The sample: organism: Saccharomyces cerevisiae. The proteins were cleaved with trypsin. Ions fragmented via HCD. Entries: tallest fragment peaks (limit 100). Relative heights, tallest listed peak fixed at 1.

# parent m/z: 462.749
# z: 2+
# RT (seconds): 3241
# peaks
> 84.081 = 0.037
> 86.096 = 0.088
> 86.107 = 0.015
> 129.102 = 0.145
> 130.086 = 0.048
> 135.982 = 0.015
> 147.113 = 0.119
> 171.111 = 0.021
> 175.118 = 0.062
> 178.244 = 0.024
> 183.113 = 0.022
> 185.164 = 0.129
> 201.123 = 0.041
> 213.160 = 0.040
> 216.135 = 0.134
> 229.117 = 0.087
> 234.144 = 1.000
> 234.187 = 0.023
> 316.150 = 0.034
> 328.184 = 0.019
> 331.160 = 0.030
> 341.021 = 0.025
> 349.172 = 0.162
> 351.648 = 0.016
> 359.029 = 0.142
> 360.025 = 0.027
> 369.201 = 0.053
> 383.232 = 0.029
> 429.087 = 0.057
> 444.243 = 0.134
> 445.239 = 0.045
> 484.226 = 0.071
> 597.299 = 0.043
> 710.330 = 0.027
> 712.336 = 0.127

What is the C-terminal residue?
R, arginine.

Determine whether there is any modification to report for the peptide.
Yes, as follows: deamidation on N5.

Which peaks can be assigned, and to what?
y1 +R 175.118
y3 +GH 369.201
y4 +N[Deamidated] 484.226
y5 +I 597.299
y6 +D 712.336
b2 +LV 213.160
b3 +D 328.184
a2 185.164
imm(L/I) 86.096

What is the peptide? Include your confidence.
LVDIN[Deamidated]GHR, probability 99%